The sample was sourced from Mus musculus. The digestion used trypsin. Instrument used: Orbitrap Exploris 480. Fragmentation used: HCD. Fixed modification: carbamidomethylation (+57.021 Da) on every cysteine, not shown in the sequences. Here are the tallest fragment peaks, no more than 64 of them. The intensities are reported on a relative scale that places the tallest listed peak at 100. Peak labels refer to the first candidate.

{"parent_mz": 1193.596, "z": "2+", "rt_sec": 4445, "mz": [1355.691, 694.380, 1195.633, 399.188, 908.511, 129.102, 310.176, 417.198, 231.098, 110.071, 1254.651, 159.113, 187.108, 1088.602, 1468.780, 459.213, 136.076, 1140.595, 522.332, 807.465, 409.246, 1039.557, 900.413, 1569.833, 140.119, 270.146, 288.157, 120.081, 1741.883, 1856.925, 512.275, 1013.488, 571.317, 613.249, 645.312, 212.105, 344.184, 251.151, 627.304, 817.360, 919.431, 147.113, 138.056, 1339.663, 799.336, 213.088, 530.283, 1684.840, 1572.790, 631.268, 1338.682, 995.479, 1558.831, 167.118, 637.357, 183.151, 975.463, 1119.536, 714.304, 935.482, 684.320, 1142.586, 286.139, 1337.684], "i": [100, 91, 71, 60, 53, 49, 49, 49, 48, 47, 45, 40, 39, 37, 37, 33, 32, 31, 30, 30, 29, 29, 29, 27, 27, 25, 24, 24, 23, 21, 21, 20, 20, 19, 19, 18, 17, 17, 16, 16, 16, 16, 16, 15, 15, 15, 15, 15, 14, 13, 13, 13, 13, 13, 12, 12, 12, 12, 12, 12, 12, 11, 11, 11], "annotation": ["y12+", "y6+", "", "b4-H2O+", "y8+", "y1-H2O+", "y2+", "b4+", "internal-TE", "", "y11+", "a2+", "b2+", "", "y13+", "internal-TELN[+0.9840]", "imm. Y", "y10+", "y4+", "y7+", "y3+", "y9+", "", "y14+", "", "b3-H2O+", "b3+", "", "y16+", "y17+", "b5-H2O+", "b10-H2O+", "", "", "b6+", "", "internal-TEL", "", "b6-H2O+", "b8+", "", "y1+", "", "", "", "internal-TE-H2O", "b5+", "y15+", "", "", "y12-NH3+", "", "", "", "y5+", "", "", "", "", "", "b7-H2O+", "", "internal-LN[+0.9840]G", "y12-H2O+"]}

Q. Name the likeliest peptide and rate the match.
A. SVTELN[+0.9840]GDTITNTMTLGDIVYK
Conf.: high